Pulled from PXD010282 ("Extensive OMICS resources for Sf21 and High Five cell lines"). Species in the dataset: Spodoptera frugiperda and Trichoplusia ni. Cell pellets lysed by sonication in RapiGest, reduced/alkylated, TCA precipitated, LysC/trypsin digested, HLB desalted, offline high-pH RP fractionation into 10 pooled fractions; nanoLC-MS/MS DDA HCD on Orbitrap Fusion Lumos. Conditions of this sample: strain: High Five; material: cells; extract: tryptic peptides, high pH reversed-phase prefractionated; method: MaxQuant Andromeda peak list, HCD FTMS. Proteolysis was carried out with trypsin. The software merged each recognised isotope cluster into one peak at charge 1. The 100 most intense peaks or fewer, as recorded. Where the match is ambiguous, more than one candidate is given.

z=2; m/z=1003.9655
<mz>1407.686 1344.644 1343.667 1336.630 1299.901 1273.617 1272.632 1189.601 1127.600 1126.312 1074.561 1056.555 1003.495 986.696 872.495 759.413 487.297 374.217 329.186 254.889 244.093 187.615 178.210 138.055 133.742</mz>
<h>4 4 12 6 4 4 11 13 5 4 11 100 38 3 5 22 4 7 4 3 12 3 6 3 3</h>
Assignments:
mz,ion
374.217,y3 +QAR
487.297,y4 +L
759.413,y7 +SNA
872.495,y8 +L
1074.561,y9 +W(ox)
1189.601,y10 +D
1336.630,y11 +M(ox)
1407.686,y12 +A
244.093,b3 +GEG
1056.555,y9-18
1272.632,y11-64
1343.667,y12-64
Best match: GEGLDQAM(ox)DW(ox)LSNALQAR (probable)
Formula: C83H131N25O31S; Calculated mass: 2005.9164 Da; Precursor mass error: +0.0 ppm; Matched intensity: 72%; Bond coverage: 9 of 17; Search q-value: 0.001; Observed mass: 2005.916 Da